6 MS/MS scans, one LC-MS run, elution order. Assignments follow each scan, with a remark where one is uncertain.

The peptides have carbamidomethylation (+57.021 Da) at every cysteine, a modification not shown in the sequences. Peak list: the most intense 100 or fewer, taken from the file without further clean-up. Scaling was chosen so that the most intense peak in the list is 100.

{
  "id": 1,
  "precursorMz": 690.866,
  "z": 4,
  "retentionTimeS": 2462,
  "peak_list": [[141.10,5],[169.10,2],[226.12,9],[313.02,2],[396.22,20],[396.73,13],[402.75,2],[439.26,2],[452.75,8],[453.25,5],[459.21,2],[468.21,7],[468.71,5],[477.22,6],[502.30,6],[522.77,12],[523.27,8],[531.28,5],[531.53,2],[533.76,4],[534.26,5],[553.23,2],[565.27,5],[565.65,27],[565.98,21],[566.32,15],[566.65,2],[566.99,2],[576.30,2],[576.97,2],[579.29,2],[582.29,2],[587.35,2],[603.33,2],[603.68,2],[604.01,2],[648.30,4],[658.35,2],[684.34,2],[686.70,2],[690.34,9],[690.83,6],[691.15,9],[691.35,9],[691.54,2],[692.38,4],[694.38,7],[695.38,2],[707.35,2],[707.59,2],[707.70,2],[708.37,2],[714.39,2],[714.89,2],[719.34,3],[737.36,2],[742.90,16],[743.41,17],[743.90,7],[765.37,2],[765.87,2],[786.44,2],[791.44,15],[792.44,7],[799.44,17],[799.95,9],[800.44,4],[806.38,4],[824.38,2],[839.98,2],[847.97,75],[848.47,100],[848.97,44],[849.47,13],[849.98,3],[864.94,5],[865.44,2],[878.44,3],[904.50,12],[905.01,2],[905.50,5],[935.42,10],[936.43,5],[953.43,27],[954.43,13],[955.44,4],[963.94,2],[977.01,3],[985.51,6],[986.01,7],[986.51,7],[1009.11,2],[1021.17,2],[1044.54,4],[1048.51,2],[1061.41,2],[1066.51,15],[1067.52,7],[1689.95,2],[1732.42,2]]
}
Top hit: EHQLASASELPLGSRPAPQPPVPRPE
Confidence: 90%
Close rivals: none in contention
Labelled peaks:
ion	m/z
y6	694.38
y7	791.44
y7^2+	396.22
y13^2+	714.39
y14^2+	742.90
y15^2+	799.44
y16^2+	847.97
y16^3+	565.65
b5	579.29
b7	737.36
b8	824.38
b9	953.43
b9^2+	477.22
b10	1066.51
b10^2+	533.76
b11^2+	582.29
b19^2+	985.51
b7-H2O	719.34
b8-H2O	806.38
b9-H2O	935.42
b9-H2O^2+	468.21
b10-H2O	1048.51
b19-NH3^2+	977.01
int. PA-CO	141.10
int. PA	169.10
int. PQ	226.12
y7^2+ isotope	396.73
b9-H2O^2+ isotope	468.71
b10^2+ isotope	534.26
y16^3+ isotope	565.98
y16^3+ 2nd isotope	566.32
y6 isotope	695.38
y13^2+ isotope	714.89
y14^2+ isotope	743.41
y14^2+ 2nd isotope	743.90
y7 isotope	792.44
y16^2+ isotope	848.47
y16^2+ 2nd isotope	848.97
y16^2+ 3rd isotope	849.47
b9 isotope	954.43
b9 2nd isotope	955.44
b19^2+ isotope	986.01
b19^2+ 2nd isotope	986.51
b10 isotope	1067.52

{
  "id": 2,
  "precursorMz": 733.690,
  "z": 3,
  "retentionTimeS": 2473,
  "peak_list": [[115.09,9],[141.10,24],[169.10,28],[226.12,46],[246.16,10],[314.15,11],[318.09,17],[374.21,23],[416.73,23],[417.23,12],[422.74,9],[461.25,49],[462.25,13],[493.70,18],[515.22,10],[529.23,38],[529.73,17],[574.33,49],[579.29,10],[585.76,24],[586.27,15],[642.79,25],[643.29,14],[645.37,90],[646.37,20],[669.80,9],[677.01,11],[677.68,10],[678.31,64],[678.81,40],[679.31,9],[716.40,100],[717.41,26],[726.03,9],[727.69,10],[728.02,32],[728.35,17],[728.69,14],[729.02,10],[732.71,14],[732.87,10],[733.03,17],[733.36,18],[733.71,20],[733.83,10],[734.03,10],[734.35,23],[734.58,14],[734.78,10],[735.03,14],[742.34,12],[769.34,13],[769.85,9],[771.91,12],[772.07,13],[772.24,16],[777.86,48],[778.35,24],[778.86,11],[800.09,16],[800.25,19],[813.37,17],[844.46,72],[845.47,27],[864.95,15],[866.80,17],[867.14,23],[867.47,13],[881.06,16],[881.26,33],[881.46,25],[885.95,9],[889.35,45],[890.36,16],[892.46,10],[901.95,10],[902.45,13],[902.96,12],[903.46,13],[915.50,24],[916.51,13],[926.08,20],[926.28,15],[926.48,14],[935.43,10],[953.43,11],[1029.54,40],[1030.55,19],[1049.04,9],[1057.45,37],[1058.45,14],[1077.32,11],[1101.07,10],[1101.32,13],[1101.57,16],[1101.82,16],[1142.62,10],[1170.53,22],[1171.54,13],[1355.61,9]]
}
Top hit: DSDVDKDNPALNAQAALSQAR
Confidence: 99%
Close rivals: none in contention
Labelled peaks:
ion	m/z
y2	246.16
y3	374.21
y4	461.25
y5	574.33
y6	645.37
y7	716.40
y8	844.46
y8^2+	422.74
y9	915.50
y10	1029.54
y11	1142.62
b3	318.09
b8	889.35
b9^2+	493.70
b10	1057.45
b10^2+	529.23
b11	1170.53
b11^2+	585.76
b12^2+	642.79
b13	1355.61
b13^2+	678.31
b14^2+	742.34
b15^2+	777.86
b16^2+	813.37
b13-NH3^2+	669.80
b15-NH3^2+	769.34
parent-H2O^3+	727.69
parent-NH3^3+	728.02
int. PA-CO	141.10
int. PA	169.10
int. NAQ	314.15
y4 isotope	462.25
b10^2+ isotope	529.73
b11^2+ isotope	586.27
b12^2+ isotope	643.29
y6 isotope	646.37
b13^2+ isotope	678.81
b13^2+ 2nd isotope	679.31
y7 isotope	717.41
parent-NH3^3+ isotope	728.35
parent-NH3^3+ 2nd isotope	728.69
parent-NH3^3+ 3rd isotope	729.02
b15-NH3^2+ isotope	769.85
b15^2+ isotope	778.35
b15^2+ 2nd isotope	778.86
y8 isotope	845.47
b8 isotope	890.36
y9 isotope	916.51
y10 isotope	1030.55
b10 isotope	1058.45
b11 isotope	1171.54

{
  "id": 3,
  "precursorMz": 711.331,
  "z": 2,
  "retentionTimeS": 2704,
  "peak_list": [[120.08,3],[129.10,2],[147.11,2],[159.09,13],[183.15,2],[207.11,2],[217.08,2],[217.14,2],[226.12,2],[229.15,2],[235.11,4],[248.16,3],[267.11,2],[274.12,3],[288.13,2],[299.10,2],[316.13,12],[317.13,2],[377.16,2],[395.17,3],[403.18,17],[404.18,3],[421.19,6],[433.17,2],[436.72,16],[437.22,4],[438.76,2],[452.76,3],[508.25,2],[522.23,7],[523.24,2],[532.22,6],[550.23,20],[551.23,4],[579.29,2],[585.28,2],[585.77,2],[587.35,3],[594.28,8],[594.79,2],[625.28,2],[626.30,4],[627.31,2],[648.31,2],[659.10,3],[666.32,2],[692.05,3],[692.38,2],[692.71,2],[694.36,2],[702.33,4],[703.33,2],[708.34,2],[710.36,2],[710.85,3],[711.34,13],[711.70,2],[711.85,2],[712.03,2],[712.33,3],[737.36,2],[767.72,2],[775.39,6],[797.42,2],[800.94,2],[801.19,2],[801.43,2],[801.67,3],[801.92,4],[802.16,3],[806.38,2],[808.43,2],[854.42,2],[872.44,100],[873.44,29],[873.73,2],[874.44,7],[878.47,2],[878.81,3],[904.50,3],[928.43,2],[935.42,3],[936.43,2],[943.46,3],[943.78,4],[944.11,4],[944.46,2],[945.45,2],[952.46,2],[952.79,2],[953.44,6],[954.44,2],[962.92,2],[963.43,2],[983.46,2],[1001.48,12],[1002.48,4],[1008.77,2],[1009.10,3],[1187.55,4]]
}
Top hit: FSWEPPTEAETK
Confidence: 99%
Close rivals: none in contention
Labelled peaks:
ion	m/z
y1	147.11
y2	248.16
y7	775.39
y8	872.44
y8^2+	436.72
y9	1001.48
y10	1187.55
y10^2+	594.28
b2	235.11
b3	421.19
b4	550.23
y1-H2O	129.10
y8-H2O	854.42
y9-H2O	983.46
y10-H2O^2+	585.28
y10-NH3^2+	585.77
b3-H2O	403.18
b4-H2O	532.22
a2	207.11
a4	522.23
parent-H2O^2+	702.33
parent^2+	711.34
int. SW	274.12
int. WE-CO	288.13
int. WE	316.13
F immonium	120.08
W immonium	159.09
int. WE isotope	317.13
b3-H2O isotope	404.18
y8^2+ isotope	437.22
a4 isotope	523.24
b4 isotope	551.23
y10^2+ isotope	594.79
y8 isotope	873.44
y8 2nd isotope	874.44
y9 isotope	1002.48

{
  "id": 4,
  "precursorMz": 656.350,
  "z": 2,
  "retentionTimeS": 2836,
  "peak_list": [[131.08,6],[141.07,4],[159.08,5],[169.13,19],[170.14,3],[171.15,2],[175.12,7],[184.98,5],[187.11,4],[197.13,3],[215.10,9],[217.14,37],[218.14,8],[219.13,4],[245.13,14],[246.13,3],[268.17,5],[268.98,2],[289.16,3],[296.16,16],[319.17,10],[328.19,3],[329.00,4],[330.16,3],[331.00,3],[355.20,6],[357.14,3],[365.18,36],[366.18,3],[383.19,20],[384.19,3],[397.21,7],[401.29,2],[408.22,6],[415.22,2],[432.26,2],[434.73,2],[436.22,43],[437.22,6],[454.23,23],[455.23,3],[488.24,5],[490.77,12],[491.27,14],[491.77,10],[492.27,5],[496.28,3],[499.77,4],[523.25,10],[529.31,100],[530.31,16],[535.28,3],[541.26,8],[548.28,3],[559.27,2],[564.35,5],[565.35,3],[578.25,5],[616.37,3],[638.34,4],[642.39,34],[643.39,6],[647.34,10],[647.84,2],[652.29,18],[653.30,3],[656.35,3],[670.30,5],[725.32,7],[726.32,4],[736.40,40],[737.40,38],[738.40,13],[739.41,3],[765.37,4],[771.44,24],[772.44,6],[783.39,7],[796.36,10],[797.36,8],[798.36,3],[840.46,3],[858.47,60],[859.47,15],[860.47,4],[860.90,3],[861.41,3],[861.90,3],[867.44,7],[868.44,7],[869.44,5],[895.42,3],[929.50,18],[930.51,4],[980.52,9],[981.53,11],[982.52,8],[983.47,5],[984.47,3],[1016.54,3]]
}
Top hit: (pyro)-QLASASELPLGSR
Confidence: 99%
Close rivals: none in contention
Labelled peaks:
ion	m/z
y1	175.12
y3	319.17
y4	432.26
y5	529.31
y6	642.39
y7	771.44
y8	858.47
y9	929.50
y10	1016.54
b3	296.16
b4	383.19
b5	454.23
b6	541.26
b7	670.30
b8	783.39
y8-H2O	840.46
y10-H2O^2+	499.77
y11-H2O^2+	535.28
b4-H2O	365.18
b5-H2O	436.22
b6-H2O	523.25
b7-H2O	652.29
b8-H2O	765.37
a2	197.13
a3	268.17
a4	355.20
parent-H2O^2+	647.34
int. AS-CO	131.08
int. AS-H2O	141.07
int. AS	159.08
int. SEL	330.16
b4-H2O isotope	366.18
b4 isotope	384.19
b5-H2O isotope	437.22
b5 isotope	455.23
y5 isotope	530.31
y6 isotope	643.39
parent-H2O^2+ isotope	647.84
b7-H2O isotope	653.30
y7 isotope	772.44
y8 isotope	859.47
y8 2nd isotope	860.47
y9 isotope	930.51

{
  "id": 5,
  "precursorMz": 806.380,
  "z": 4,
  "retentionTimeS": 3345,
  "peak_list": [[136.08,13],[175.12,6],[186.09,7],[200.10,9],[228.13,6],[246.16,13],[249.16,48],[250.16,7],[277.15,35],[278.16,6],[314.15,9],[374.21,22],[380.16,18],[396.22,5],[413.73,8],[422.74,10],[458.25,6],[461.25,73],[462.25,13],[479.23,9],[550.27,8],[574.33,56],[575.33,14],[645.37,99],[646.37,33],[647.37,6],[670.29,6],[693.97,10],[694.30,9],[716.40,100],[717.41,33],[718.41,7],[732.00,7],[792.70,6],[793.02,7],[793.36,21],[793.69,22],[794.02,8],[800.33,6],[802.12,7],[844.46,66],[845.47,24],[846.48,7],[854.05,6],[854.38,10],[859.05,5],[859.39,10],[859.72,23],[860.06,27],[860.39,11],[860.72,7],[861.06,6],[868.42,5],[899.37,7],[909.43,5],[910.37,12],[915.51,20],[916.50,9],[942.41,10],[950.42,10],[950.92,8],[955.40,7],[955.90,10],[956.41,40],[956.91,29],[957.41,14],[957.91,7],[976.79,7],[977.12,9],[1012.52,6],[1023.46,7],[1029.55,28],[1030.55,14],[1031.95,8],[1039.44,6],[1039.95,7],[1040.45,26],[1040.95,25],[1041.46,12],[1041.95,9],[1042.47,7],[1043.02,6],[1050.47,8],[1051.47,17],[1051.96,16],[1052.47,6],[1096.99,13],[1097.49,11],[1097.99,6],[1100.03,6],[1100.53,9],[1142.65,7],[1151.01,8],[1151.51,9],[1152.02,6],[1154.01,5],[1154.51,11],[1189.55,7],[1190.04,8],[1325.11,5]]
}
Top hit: YCVACQELDSDVDKDNPALNAQAALSQAR
Confidence: 90%
Close rivals: none in contention
Labelled peaks:
ion	m/z
y1	175.12
y2	246.16
y3	374.21
y4	461.25
y5	574.33
y6	645.37
y7	716.40
y8	844.46
y8^2+	422.74
y9^2+	458.25
y10	1029.55
y21^2+	1100.03
y8-H2O^2+	413.73
y10-NH3	1012.52
parent-NH3^4+	802.12
int. NA	186.09
int. AQ	200.10
int. LN	228.13
int. NAQ	314.15
int. NPAL	396.22
Y immonium	136.08
y4 isotope	462.25
y5 isotope	575.33
y6 isotope	646.37
y6 2nd isotope	647.37
y7 isotope	717.41
y7 2nd isotope	718.41
y8 isotope	845.47
y10 isotope	1030.55
y21^2+ isotope	1100.53

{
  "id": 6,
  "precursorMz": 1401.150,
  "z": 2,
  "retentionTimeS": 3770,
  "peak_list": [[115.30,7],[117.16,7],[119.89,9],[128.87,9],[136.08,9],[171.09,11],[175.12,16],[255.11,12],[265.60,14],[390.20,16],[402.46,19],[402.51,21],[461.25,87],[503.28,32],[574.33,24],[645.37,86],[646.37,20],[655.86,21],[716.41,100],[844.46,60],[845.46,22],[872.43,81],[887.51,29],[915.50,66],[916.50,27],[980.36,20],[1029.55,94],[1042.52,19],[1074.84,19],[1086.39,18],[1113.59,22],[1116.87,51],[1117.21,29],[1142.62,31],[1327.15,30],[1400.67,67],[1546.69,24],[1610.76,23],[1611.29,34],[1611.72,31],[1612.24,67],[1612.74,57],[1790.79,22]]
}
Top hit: ACQ(deam)ELDSDVDKDNPALNAQAALSQAR
Confidence: 65%
Close rivals: ACQELDSDVDKDNPALNAQAALSQAR as its M+1 isotope (20%)
Labelled peaks, assuming the first:
ion	m/z
y1	175.12
y4	461.25
y5	574.33
y6	645.37
y7	716.41
y8	844.46
y9	915.50
y10	1029.55
y11	1142.62
y13^2+	655.86
y20^2+	1042.52
y6 isotope	646.37
y8 isotope	845.46
y9 isotope	916.50

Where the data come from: Sample species: Homo sapiens. Fragmented using HCD.